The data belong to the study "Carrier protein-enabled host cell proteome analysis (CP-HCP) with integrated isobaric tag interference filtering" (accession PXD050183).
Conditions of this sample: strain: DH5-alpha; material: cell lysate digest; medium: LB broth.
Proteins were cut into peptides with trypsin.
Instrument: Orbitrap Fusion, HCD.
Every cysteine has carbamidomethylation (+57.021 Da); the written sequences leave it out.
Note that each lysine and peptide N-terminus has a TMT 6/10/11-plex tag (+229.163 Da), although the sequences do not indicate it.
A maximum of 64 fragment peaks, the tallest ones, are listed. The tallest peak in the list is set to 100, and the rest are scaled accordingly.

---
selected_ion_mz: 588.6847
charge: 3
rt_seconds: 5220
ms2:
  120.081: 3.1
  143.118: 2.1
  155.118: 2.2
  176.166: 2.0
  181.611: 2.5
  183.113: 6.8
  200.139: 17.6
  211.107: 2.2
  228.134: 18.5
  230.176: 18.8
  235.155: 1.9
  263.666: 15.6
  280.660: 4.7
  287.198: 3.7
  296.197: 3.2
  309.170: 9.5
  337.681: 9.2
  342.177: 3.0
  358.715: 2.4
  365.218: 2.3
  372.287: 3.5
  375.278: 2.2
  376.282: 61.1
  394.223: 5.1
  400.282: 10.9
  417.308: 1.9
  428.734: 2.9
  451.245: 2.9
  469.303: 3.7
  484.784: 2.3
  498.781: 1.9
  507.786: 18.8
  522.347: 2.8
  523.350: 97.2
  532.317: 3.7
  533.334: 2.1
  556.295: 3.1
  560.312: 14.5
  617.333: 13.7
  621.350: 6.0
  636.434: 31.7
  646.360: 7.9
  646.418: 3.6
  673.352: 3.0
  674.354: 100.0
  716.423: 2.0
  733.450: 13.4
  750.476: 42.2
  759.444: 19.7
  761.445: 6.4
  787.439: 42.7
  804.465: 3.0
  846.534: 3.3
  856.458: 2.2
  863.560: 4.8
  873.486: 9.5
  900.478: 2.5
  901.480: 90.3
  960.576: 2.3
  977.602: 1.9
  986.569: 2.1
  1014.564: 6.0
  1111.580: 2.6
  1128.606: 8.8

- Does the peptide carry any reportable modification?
  None to report.

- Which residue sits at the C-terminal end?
  K (lysine).

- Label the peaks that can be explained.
  376.282,y_1 +K
523.350,y_2 +F
636.434,y_3 +L
750.476,y_4 +N
863.560,y_5 +I
977.602,y_6 +N
287.198,b_1 +G
400.282,b_2 +L
560.312,b_3 +C
617.333,b_4 +G
674.354,b_5 +G
787.439,b_6 +L
901.480,b_7 +N
1014.564,b_8 +I
1128.606,b_9 +N
733.450,y_4-NH3
846.534,y_5-NH3
960.576,y_6-NH3
1111.580,b_9-NH3
372.287,a_2
532.317,a_3
646.360,a_5
759.444,a_6
873.486,a_7
986.569,a_8
200.139,int. LN-CO
228.134,int. LN
342.177,int. NIN
120.081,imm. F

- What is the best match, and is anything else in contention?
  GLCGGLNINLFK
Probability correct: 0.99

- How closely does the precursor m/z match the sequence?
  The m/z should be 588.6796 in theory, so the error is +8.7 ppm.

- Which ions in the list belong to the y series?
  y1, y2, y3, y4, y5 and y6.

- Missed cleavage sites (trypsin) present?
  It has none.

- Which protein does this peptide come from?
  ATP synthase gamma chain (atpG, P0ABA8), residues 86 to 97.